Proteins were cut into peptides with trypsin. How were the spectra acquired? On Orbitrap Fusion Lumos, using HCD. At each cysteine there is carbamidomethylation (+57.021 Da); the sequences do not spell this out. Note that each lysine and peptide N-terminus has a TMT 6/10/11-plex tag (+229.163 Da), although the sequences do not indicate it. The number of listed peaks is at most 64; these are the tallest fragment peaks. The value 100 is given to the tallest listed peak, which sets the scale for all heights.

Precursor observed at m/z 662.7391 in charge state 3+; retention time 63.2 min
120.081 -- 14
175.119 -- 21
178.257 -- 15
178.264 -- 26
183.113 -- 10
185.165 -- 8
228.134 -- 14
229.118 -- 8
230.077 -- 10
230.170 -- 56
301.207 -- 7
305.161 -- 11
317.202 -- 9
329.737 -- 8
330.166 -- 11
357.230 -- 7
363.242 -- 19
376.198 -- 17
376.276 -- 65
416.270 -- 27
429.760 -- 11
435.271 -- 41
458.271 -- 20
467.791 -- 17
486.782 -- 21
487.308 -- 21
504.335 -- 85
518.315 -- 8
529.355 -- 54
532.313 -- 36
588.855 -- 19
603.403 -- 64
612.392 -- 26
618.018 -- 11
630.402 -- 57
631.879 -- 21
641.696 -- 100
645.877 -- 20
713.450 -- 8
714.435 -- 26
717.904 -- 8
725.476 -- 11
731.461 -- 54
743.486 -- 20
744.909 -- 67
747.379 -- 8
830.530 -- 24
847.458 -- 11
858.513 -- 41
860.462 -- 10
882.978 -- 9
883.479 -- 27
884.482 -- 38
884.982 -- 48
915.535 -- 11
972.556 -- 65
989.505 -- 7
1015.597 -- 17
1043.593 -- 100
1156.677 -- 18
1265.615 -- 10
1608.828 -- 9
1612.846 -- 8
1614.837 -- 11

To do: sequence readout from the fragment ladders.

With m/z 662.7391 and charge 3+, the precursor has a neutral mass of 1985.195 Da.

From a start of water plus a proton (19.018), the y ions read from the C-terminal end:
y1 376.276: +357.258 = K(+229.16)
y2 504.335: +128.059 = Q
y3 603.403: +99.068 = V
y4 731.461: +128.058 = Q
y5 830.530: +99.069 = V
From the final y ion to the whole peptide (MH+): 1155.67 = a gap of unknown composition

Reading the b ions from the N-terminus, with a proton (1.007) as the start:
b1 317.202: +316.195 = S with the terminal +229.16
b2 416.270: +99.068 = V
b3 529.355: +113.085 = L/I
b4 630.402: +101.047 = T
b5 743.486: +113.084 = L/I
b6 858.513: +115.027 = D
b7 915.535: +57.022 = G
b8 972.556: +57.021 = G
b9 1043.593: +71.037 = A
b10 1156.677: +113.084 = L/I

The spectrum is assigned to SVITLDGGALVQVQK, calculated mass 1985.193 Da. Note that the steps do not separate L from I.

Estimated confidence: 0.99
Peak labels: 228.134 = VQ internal | 229.118 = LD internal | 230.077 = DGG internal | 230.170 = whole tag | 317.202 = b_1 | 330.166 = TLD internal | 376.276 = y_1 | 416.270 = b_2 | 487.308 = y_2-NH3 | 504.335 = y_2 | 529.355 = b_3 | 603.403 = y_3 | 612.392 = b_4-H2O | 630.402 = b_4 | 713.450 = y_4-H2O | 714.435 = y_4-NH3 | 725.476 = b_5-H2O | 731.461 = y_4 | 743.486 = b_5 | 830.530 = y_5 | 858.513 = b_6 | 915.535 = b_7 | 972.556 = b_8 | 1015.597 = a_9 | 1043.593 = b_9 | 1156.677 = b_10